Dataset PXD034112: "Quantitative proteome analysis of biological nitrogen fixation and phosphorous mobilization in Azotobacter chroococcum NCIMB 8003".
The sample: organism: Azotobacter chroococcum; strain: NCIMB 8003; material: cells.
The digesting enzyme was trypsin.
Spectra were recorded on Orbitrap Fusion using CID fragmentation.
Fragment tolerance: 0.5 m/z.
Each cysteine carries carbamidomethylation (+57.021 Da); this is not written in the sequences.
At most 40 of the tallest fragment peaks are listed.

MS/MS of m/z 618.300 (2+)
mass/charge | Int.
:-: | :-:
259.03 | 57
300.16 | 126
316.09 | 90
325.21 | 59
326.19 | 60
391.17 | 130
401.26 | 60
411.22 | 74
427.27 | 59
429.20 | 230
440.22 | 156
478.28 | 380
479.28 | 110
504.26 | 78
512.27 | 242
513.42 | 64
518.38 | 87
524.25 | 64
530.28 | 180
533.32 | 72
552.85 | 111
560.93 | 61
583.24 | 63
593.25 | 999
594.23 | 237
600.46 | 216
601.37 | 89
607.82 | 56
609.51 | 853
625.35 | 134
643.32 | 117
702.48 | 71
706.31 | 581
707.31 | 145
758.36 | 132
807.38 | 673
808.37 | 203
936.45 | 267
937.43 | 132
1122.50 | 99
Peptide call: LGEETIDSSER, high
Mods: none
Bond coverage: 8 of 10
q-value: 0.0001
Observed mass: 1234.585 Da
Stretches of unproven order: S9-R11
Annotated peaks:
391.17	y3
478.28	y4
593.25	y5
706.31	y6
807.38	y7
936.45	y8
533.32	y9++
1122.50	y10
300.16	b3
429.20	b4
530.28	b5
643.32	b6
758.36	b7
524.25	y9-H2O++
552.85	y10-H2O++
411.22	b4-H2O
512.27	b5-H2O
625.35	b6-H2O
401.26	a4
609.51	p-H2O++
479.28	y4 isotope
513.42	b5-H2O isotope
594.23	y5 isotope
707.31	y6 isotope
808.37	y7 isotope
937.43	y8 isotope